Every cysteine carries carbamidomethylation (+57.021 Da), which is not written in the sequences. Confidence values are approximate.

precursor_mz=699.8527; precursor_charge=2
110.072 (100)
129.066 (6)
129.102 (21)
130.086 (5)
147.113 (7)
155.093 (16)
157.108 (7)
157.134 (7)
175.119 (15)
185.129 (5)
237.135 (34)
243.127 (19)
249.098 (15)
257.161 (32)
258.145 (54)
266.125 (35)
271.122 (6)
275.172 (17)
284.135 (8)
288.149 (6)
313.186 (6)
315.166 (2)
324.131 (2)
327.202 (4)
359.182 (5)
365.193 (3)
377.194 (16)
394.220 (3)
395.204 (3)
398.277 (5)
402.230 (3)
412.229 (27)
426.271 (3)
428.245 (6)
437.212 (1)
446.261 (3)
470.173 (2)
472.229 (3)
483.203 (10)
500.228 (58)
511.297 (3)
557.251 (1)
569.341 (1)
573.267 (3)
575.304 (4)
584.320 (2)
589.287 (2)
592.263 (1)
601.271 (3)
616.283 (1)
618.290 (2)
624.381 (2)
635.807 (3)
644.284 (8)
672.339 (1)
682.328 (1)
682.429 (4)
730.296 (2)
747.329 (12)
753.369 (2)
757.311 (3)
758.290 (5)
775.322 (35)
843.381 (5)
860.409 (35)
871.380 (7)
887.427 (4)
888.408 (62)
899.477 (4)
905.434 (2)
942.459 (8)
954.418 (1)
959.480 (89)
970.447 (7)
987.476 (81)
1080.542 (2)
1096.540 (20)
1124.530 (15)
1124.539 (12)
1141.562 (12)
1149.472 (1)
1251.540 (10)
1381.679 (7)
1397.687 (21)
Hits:
1. RMPDGSMLVHQK - very high, 99%
Modifications: none
Calculated mass: 1397.6908 Da
Explained intensity: 75%
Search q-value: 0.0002
Residues the ladder does not order: R1-M2, P3-D4
Peak annotations:
ion	m/z
y(1)	147.11
y(2)	275.17
y(3)	412.23
y(4)	511.30
y(5)	624.38
y(8)	899.48
b(2)	288.15
b(4)	500.23
b(5)	557.25
b(6)	644.28
b(7)	775.32
b(8)	888.41
b(9)	987.48
b(10)	1124.53
y(1)-H2O	129.10
y(1)-NH3	130.09
y(2)-H2O	257.16
y(2)-NH3	258.15
y(3)-H2O	394.22
y(3)-NH3	395.20
b(2)-NH3	271.12
b(4)-NH3	483.20
b(7)-H2O	757.31
b(7)-NH3	758.29
b(8)-NH3	871.38
b(9)-NH3	970.45
b(11)-NH3^2	618.29
a(6)	616.28
a(7)	747.33
a(8)	860.41
a(9)	959.48
a(10)	1096.54
internal-VH	237.14
internal-HQ	266.13
internal-VHQ	365.19
immonium H	110.07

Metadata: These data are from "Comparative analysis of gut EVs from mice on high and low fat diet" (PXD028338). Organism of origin: Mus musculus. Recorded for this sample: material: small intestine-derived extracellular vesicles; treatment: high-fat diet; extract: ultracentrifugation and sucrose cushion EV pellet. Proteolysis was carried out with trypsin. Data acquired on Q Exactive HF.